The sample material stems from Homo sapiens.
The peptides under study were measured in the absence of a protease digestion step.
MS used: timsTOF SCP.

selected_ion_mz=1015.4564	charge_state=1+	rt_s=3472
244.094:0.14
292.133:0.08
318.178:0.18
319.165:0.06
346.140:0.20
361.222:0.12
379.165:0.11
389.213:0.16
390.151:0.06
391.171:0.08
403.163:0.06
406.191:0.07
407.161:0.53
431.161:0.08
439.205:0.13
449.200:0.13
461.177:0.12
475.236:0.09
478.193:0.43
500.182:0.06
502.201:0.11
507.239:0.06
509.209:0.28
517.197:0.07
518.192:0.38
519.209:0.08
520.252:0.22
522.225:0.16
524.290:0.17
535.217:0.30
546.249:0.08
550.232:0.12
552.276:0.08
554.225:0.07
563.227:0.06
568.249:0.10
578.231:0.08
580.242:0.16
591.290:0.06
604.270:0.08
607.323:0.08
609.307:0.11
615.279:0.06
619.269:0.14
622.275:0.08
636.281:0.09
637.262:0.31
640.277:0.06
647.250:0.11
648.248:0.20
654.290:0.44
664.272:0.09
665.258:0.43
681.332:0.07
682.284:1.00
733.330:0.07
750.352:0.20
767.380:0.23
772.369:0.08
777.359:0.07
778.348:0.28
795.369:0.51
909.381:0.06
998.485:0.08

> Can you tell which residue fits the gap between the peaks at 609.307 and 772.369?
The residue matching the gap of 163.062 is tyrosine (Y), residue mass 163.063.

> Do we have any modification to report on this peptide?
No modification to report.

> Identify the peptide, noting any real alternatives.
NEYAGFLMA (prob. 0.99)

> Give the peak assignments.
b2 244.094
YAG internal 292.133
GFL internal 318.178
a3 379.165
AGFL internal 389.213
b3 407.161
YAGF internal 439.205
b4 478.193
b5-H2O 517.197
b5-NH3 518.192
b5 535.217
y6 609.307
a6 654.290
b6-H2O 664.272
b6-NH3 665.258
b6 682.284
a7 767.380
y7 772.369
b7-H2O 777.359
b7-NH3 778.348
b7 795.369
b8-NH3 909.381

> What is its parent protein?
Anaphase-promoting complex subunit 1 (ANAPC1, Q9H1A4), residues 1170 to 1178.